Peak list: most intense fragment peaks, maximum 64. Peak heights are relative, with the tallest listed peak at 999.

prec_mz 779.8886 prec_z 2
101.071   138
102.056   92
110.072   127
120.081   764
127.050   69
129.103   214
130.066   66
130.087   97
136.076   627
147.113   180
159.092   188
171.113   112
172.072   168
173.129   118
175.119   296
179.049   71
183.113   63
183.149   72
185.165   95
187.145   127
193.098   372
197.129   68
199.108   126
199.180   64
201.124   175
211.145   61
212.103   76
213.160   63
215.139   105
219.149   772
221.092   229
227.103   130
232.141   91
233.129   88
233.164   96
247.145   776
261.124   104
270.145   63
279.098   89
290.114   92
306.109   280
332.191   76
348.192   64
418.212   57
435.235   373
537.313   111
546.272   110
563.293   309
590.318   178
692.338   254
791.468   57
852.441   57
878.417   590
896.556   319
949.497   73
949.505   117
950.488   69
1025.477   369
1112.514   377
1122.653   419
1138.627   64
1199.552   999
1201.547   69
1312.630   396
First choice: VFISSFWEQPYR (99%)
Modified residues: none | Calculated monoisotopic mass: 1557.7616 Da | Error: +0.7 ppm | Matched intensity: 62% | Backbone bonds with an ion: 9 of 11 | Protein match: Sarcoplasmic reticulum glycoprotein, putative (Tb04.1H19.730, Q584E9) | Location: 257-268 | Species: Trypanosoma brucei | Residues the ladder does not order: V1-F2, P10-Y11
Explained peaks: 101.07 is immonium Q, 102.06 is immonium E, 120.08 is immonium F, 136.08 is immonium Y, 159.09 is immonium W, 173.13 is IS-CO internal, 175.12 is y1+, 183.11 is IS-H2O internal, 201.12 is IS internal, 219.15 is a2+, 233.13 is PY-CO internal, 247.15 is b2+, 261.12 is PY internal, 348.19 is FIS internal, 418.21 is y3-NH3+, 435.24 is y3+, 546.27 is y4-NH3+, 563.29 is y4+, 692.34 is y5+, 878.42 is y6+, 1025.48 is y7+, 1112.51 is y8+, 1199.55 is y9+, 1312.63 is y10+

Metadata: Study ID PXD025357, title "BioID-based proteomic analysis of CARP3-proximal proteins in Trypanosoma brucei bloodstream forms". The sample originates from Trypanosoma brucei. The sample: material: cells; time: bloodstream form. Peptides were produced with trypsin as the protease. Tandem mass spectra were obtained on Q Exactive. Charge deconvolution was applied to those fragments whose charge was readable.